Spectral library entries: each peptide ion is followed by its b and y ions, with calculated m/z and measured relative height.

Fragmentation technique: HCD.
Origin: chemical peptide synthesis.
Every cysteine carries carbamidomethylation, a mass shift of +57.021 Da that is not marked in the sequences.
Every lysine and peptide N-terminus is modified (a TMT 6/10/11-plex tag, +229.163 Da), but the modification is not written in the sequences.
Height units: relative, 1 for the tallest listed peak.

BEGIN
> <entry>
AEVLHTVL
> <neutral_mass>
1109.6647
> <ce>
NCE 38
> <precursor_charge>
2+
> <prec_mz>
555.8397
Product m/z	abundance	Ion
231.170	0.03	y2
301.207	0.03	b1
390.234	0.60	b5++
430.250	0.21	b2
440.758	0.44	b6++
469.277	0.02	y4
490.292	0.06	b7++
529.318	0.48	b3
642.402	1.00	b4
779.461	0.04	b5
END

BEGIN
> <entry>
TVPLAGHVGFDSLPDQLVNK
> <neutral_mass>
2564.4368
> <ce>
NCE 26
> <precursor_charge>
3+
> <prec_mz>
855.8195
Product m/z	abundance	Ion
376.276	0.86	y1
430.286	0.29	b2
453.274	1.00	b7++
490.319	0.43	y2
502.808	0.43	b8++
531.319	0.43	b9++
589.387	0.43	y3
604.853	0.14	b10++
662.367	0.71	b11++
702.471	0.14	y4
705.883	0.57	b12++
711.460	0.14	b5
762.425	0.29	b13++
768.482	0.57	b6
830.530	0.14	y5
END

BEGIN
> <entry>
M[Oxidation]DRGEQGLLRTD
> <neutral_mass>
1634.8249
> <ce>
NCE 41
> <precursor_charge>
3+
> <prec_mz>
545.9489
Product m/z	abundance	Ion
134.045	0.11	y1
235.092	0.32	y2
324.670	0.02	b3++
391.194	0.21	y3
417.702	0.03	b5++
492.233	0.02	b2
504.278	0.52	y4
566.785	0.13	b8++
572.807	0.61	y10++
617.362	0.20	y5
623.327	0.05	b9++
630.321	0.73	y11++
674.383	1.00	y6
802.442	0.42	y7
931.484	0.13	y8
988.506	0.38	y9
END

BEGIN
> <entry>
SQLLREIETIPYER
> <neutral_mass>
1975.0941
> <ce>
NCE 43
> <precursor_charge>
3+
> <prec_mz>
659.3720
Product m/z	abundance	Ion
175.119	1.00	y1
282.642	0.05	y4++
304.162	0.07	y2
317.202	0.10	b1
414.269	0.15	b5++
445.261	0.40	b2
467.225	0.04	y3
478.790	0.08	b6++
535.332	0.06	b7++
558.345	0.38	b3
564.278	0.46	y4
599.853	0.23	b8++
650.377	0.31	b9++
671.429	0.17	b4
677.362	0.08	y5
706.919	0.08	b10++
755.446	0.01	b11++
766.428	0.01	y12++
778.409	0.13	y6
901.498	0.03	b13++
907.452	0.10	y7
1020.536	0.05	y8
1149.579	0.05	y9
1198.699	0.01	b8
1299.747	0.02	b9
END

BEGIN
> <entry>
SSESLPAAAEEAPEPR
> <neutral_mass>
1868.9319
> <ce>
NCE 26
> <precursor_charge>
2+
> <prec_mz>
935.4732
Product m/z	abundance	Ion
175.119	0.04	y1
272.172	0.95	y2
317.202	0.15	b1
404.234	0.09	b2
498.267	0.14	y4
533.277	0.27	b3
569.304	0.60	y5
620.309	0.29	b4
698.347	0.20	y6
733.393	1.00	b5
827.389	0.05	y7
830.446	0.03	b6
901.483	0.12	b7
969.464	0.08	y9
972.520	0.13	b8
1040.501	0.04	y10
1043.557	0.08	b9
1137.553	0.86	y11
1172.600	0.16	b10
1250.638	0.10	y12
1301.642	0.39	b11
1337.670	0.17	y13
1372.679	0.20	b12
1466.712	0.04	y14
1553.744	0.09	y15
1598.775	0.32	b14
END

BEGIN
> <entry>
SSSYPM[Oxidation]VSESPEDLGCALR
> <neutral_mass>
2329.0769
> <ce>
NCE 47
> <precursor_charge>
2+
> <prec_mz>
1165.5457
Product m/z	abundance	Ion
175.119	0.67	y1
288.203	0.11	y2
317.202	0.55	b1
359.240	0.12	y3
404.234	0.81	b2
491.266	1.00	b3
519.271	0.06	y4
559.269	0.07	y10++
576.292	0.14	y5
654.330	0.50	b4
689.376	0.98	y6
751.382	0.07	b5
804.403	0.11	y7
898.418	0.02	b6
1030.499	0.10	y9
1117.531	0.08	y10
1246.573	0.02	y11
1333.605	0.02	y12
1432.674	0.02	y13
END

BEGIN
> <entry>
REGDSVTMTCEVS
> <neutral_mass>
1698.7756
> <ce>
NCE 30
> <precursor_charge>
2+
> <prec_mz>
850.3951
Product m/z	abundance	Ion
106.050	0.01	y1
205.118	0.02	y2
386.271	0.01	b1
437.235	0.01	b6++
487.759	0.03	b7++
494.192	0.02	y4
515.314	0.01	b2
553.279	0.05	b8++
603.803	0.08	b9++
683.818	0.15	b10++
687.362	0.12	b4
748.340	1.00	b11++
774.394	0.01	b5
797.874	0.45	b12++
873.463	0.04	b6
974.510	0.02	b7
1105.551	0.03	b8
1206.599	0.03	b9
1495.672	0.02	b11
END

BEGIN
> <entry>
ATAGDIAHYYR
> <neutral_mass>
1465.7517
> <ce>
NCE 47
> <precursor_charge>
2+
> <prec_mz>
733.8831
Product m/z	abundance	Ion
175.119	0.39	y1
301.207	0.25	b1
338.182	0.09	y2
402.255	0.12	b2
473.292	0.06	b3
501.246	0.09	y3
530.314	0.06	b4
638.305	0.05	y4
645.341	1.00	b5
709.342	0.06	y5
758.425	0.23	b6
822.426	0.13	y6
829.462	0.20	b7
END

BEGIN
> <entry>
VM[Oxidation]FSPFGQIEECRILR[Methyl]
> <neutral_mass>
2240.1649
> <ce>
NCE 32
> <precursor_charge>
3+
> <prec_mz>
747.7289
Product m/z	abundance	Ion
189.135	1.00	y1
286.206	0.06	y4++
302.219	0.08	y2
329.239	0.53	b1
366.221	0.65	y5++
415.303	0.10	y3
430.742	0.45	y6++
476.274	0.21	b2
495.263	0.06	y7++
551.805	0.05	y8++
623.342	0.13	b3
644.346	0.08	y10++
710.374	0.51	b4
717.880	0.05	y11++
731.435	0.04	y5
766.406	0.47	y12++
809.922	0.21	y13++
860.477	0.05	y6
883.456	0.26	y14++
913.942	0.05	b13++
954.496	0.12	b6
956.974	0.32	y15++
970.484	0.11	b14++
989.520	0.07	y7
1011.517	0.55	b7
1027.026	0.26	b15++
1139.576	0.13	b8
1252.660	0.04	b9
END

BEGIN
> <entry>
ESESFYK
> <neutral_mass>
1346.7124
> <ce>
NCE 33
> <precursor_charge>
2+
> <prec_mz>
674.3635
Product m/z	abundance	Ion
359.213	1.00	b1
376.276	0.76	y1
446.245	0.29	b2
539.339	0.50	y2
575.287	0.64	b3
662.319	0.35	b4
686.407	0.29	y3
773.440	0.55	y4
809.388	0.32	b5
902.482	0.15	y5
972.451	0.24	b6
989.514	0.54	y6
END

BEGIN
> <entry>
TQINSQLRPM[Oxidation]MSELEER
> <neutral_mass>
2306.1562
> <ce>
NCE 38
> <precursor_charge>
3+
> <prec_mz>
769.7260
Product m/z	abundance	Ion
175.119	0.74	y1
304.162	1.00	y2
331.218	0.17	b1
459.276	0.22	b2
546.288	0.22	y4
569.249	0.04	y9++
572.361	0.26	b3
585.843	0.35	b8++
675.331	0.09	y5
686.403	0.17	b4
762.363	0.13	y6
773.435	0.13	b5
881.445	0.13	b13++
901.494	0.17	b6
1002.508	0.09	b15++
1014.578	0.09	b7
1137.491	0.04	y9
END

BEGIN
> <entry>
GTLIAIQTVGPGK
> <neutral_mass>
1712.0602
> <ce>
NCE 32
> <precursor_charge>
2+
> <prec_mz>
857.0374
Product m/z	abundance	Ion
287.192	0.07	b1
376.276	0.16	y1
388.239	0.20	b2
433.297	0.02	y2
501.323	0.47	b3
530.350	0.46	y3
587.371	1.00	y4
614.407	0.60	b4
685.445	0.65	b5
686.440	0.37	y5
787.488	0.32	y6
798.529	0.40	b6
915.546	0.30	y7
926.587	0.25	b7
1027.635	0.20	b8
1028.630	0.25	y8
1099.667	0.28	y9
1126.703	0.13	b9
1183.725	0.13	b10
1212.751	0.09	y10
1325.835	0.03	y11
1337.799	0.01	b12
1426.883	0.01	y12
END

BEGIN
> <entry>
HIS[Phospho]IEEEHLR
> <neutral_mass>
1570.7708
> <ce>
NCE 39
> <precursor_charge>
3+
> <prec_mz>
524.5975
Product m/z	abundance	Ion
175.119	0.40	y1
184.118	0.08	b1++
213.135	0.15	y3++
240.660	0.04	b2++
277.656	0.03	y4++
288.203	0.23	y2
324.159	0.04	b3++
342.177	0.01	y5++
367.229	1.00	b1
425.262	0.41	y3
480.313	0.15	b2
554.305	0.33	y4
683.347	0.43	y5
812.390	0.33	y6
925.474	0.03	y7
END

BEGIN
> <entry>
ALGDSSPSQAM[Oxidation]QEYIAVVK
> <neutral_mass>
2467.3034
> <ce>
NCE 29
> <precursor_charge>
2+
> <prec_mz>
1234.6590
Product m/z	abundance	Ion
301.207	0.22	b1
376.276	0.83	y1
414.291	0.24	b2
471.313	0.09	b3
475.344	0.60	y2
574.413	0.37	y3
586.340	1.00	b4
645.450	0.59	y4
673.372	0.23	b5
758.534	0.21	y5
760.404	0.63	b6
854.961	0.07	y13++
857.457	0.02	b7
921.597	0.24	y6
944.489	0.12	b8
1050.640	0.10	y7
1072.547	0.30	b9
1084.559	0.02	y18++
1143.584	0.27	b10
1178.698	0.12	y8
1290.620	0.10	b11
1325.734	0.08	y9
1396.771	0.08	y10
1418.678	0.04	b12
1524.829	0.03	y11
1547.721	0.09	b13
1708.914	0.16	y13
1710.784	0.07	b14
1795.946	0.04	y14
1823.868	0.08	b15
1882.978	0.11	y15
1894.905	0.06	b16
1993.974	0.04	b17
END